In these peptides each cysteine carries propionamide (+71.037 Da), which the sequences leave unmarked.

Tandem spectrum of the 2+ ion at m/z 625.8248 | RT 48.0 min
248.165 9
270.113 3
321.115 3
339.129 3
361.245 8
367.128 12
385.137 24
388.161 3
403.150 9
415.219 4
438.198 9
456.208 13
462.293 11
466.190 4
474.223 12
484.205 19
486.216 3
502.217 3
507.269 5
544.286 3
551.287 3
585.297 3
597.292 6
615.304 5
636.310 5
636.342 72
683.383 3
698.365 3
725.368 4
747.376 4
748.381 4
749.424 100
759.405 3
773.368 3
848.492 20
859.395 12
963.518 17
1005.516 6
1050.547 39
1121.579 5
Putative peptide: EASDVLCTITK, probability 99%
Modifications: only the fixed ones
Molecular formula: C52H91N13O20S
Calculated monoisotopic mass: 1249.6224 Da
Error: +10.1 ppm
Explained intensity: 77%
Backbone bonds with an ion: 9 of 10
From protein: Ribosomal protein S6 kinase alpha-2 (RPS6KA2, Q15349)
Organism: Homo sapiens
Precursor neutral mass: 1249.635 Da
Order not shown by the fragments: T10-K11
Peak identities:
m/z 248.165: y2
m/z 361.245: y3
m/z 462.293: y4
m/z 636.342: y5
m/z 749.424: y6
m/z 848.492: y7
m/z 963.518: y8
m/z 1050.547: y9
m/z 1121.579: y10
m/z 403.150: b4
m/z 502.217: b5
m/z 615.304: b6
m/z 270.113: b3-H2O
m/z 385.137: b4-H2O
m/z 484.205: b5-H2O
m/z 597.292: b6-H2O
m/z 474.223: a5
m/z 415.219: int. SDVL

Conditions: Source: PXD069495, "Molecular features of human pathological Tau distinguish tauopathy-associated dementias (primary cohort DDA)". Sample origin: Homo sapiens. Experimental condition: material: cerebral cortex; clinical group: Alzheimer disease; extract: sarkosyl-insoluble fraction. Digestion: trypsin. The experiment used timsTOF Pro as its mass spectrometer.